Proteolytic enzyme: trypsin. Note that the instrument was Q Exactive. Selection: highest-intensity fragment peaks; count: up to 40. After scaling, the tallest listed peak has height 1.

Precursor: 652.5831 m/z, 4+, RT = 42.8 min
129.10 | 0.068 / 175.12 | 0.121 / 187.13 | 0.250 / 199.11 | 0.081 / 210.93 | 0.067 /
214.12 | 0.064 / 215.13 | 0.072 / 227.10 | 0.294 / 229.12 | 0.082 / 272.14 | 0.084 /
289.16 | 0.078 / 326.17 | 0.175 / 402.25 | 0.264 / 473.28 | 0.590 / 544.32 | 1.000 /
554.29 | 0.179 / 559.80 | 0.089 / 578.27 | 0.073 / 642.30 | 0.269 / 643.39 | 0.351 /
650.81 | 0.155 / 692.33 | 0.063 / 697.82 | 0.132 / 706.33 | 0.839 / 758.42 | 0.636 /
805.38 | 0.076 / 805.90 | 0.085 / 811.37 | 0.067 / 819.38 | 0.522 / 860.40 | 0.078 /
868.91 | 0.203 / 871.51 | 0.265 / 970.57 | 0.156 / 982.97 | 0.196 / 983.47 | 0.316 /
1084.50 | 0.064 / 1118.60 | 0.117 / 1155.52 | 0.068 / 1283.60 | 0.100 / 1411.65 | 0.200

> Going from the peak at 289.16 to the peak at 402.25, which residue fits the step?
The gap is 113.09, which matches leucine or isoleucine (L/I), residue mass 113.08.

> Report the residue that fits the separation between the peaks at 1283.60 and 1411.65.
Here the gap is 128.05, a match for glutamine (Q) with its residue mass of 128.06.

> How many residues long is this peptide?
The peptide has 24 residues.

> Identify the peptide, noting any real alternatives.
VNAGPNHQHEAQQPEVLDVAALNR [99%]

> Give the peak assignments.
544.32 (y5), 706.33 (b13²⁺), 758.42 (y7), 473.28 (y4), 819.38 (b15²⁺), 643.39 (y6), 983.47 (b18²⁺ isotope), 227.10 (internal PE), 642.30 (b12²⁺), 871.51 (y8), 402.25 (y3), 868.91 (b16²⁺), 1411.65 (b13), 982.97 (b18²⁺), 554.29 (internal PEVLD), 326.17 (internal PEV), 970.57 (y9), 697.82 (b13-NH3²⁺), 175.12 (y1), 1283.60 (b12), 272.14 (y2-NH3), 229.12 (internal EV), 199.11 (internal PE-CO), 289.16 (y2), 860.40 (b16-NH3²⁺), 578.27 (b11²⁺), 1084.50 (b10), 214.12 (b2)

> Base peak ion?
m/z 544.32, ion y5, the last 5 residues (AALNR), charge 1+.

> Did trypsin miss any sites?
No, none.

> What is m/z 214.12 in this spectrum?
At m/z 214.12 the ion is b2, which denotes the first 2 residues (VN), charge 1+.